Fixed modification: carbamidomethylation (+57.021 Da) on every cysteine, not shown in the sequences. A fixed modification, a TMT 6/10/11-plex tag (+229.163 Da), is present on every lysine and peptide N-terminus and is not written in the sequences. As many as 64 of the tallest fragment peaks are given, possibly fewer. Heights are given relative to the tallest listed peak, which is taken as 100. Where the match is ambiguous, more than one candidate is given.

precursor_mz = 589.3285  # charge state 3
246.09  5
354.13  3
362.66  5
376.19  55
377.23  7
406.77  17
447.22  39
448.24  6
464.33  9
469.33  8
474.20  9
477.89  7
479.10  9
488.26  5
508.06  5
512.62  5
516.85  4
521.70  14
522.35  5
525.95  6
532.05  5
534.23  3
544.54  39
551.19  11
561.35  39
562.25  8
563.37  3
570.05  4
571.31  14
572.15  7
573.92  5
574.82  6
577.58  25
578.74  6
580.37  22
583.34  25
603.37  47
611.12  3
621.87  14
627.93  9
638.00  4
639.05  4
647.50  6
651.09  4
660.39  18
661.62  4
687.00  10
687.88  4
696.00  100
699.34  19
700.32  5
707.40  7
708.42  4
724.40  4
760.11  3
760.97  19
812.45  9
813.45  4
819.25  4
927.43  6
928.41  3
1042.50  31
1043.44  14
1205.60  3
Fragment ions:
- y_1, 376.19
- y_2, 447.22
- y_3, 561.35
- y_4, 724.40
- y_4^2, 362.66
- y_6^2, 477.89
- y_7^2, 534.23
- b_3, 571.31
- b_4, 699.34
- b_5, 812.45
- b_5^2, 406.77
- b_6, 927.43
- b_6^2, 464.33
- b_7, 1042.50
- b_7^2, 521.70
- b_8, 1205.60
- b_8^2, 603.37
- b_9^2, 660.39
- b_10^2, 696.00
- y_4-NH3, 707.40
- b_10-H2O^2, 687.00
- parent-H2O^3, 583.34
- y_1 M+1, 377.23
- y_2 M+1, 448.24
- y_3 M+1, 562.25
- b_3 M+1, 572.15
- b_4 M+1, 700.32
- b_5 M+1, 813.45
- b_6 M+1, 928.41
- b_7 M+1, 1043.44
Candidate: VLEQLDDYNAK (near certain, 99%)
Modifications: only the fixed ones; Formula: C73[13C]8H130N16[15N]2O25; Monoisotopic mass: 1764.9664 Da; Mass error: -1.5 ppm; Share of listed intensity explained: 66%; Protein: Laminin subunit alpha-4 (LAMA4, Q16363); Protein positions: 474-484; Organism: Homo sapiens; Observed mass: 1764.964 Da; Termini: one end was not made by the enzyme; Residues whose order the peaks leave open: V1-E3

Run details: The sample was prepared from Homo sapiens. Protein cleavage by trypsin. Spectra were recorded on Orbitrap Fusion using CID fragmentation. Low-resolution MS/MS; allow 0.5 m/z on fragment masses.